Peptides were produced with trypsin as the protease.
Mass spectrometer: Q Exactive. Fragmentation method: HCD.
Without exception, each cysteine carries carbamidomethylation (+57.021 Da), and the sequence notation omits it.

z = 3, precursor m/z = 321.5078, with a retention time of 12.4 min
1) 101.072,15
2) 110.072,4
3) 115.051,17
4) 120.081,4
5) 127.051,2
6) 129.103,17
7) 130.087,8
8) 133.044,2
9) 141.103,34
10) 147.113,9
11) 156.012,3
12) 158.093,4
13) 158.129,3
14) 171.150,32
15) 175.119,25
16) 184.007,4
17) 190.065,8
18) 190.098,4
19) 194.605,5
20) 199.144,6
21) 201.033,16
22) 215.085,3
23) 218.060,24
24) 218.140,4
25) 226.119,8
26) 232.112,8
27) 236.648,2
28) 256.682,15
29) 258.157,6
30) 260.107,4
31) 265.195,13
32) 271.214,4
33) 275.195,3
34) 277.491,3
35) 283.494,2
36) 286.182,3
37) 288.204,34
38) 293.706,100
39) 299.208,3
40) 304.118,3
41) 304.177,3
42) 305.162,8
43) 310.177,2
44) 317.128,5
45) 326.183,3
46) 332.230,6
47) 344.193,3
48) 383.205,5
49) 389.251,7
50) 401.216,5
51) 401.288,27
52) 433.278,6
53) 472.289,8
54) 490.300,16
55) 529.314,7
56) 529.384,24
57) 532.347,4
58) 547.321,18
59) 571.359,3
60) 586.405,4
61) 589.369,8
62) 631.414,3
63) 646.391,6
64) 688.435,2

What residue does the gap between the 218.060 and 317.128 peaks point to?
The step is 99.068; valine (V) has residue mass 99.068 and matches it.

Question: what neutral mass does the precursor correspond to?
Multiplying (m/z − 1.00728) by 3 gives a neutral mass of 961.502 Da.

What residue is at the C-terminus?
The residue is lysine (K).

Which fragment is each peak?
147.113 (y1 +K), 389.251 (y2 +K(gg)), 490.300 (y3 +T), 547.321 (y4 +G), 646.391 (y5 +V), 218.060 (b2 +GC), 317.128 (b3 +V), 129.103 (y1-H2O), 130.087 (y1-NH3), 472.289 (y3-H2O), 236.648 (y3-H2O++), 529.314 (y4-H2O), 190.065 (a2), 133.044 (immonium C(cam))

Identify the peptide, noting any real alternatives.
GCVVGTK(gg)K
Probability correct: 99%
Other possibilities: none found

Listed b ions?
b2 and b3.

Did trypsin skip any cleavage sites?
Zero missed sites.

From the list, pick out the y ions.
y1, y2, y3, y4 and y5.